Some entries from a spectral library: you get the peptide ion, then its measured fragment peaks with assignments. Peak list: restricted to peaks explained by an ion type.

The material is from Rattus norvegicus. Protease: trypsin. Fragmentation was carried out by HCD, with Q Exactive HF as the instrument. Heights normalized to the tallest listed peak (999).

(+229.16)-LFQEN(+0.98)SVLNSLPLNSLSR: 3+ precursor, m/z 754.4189
120.081   635 immonium F
175.119   257 y1
230.170   122 tag ion
297.156   94 int LNS-18
315.167   70 int LNS
325.187   95 int PLN
393.727   104 y7^2+
490.321   86 b2
576.310   79 y5
618.385   116 b3
747.426   108 b4
786.448   999 y7
862.450   117 b5
899.532   83 y8
931.475   163 b6-18
949.484   212 b6
986.565   94 y9
1030.542   66 b7-18
1048.554   298 b7
1100.607   149 y10
1161.638   90 b8
Confidence in the match: firm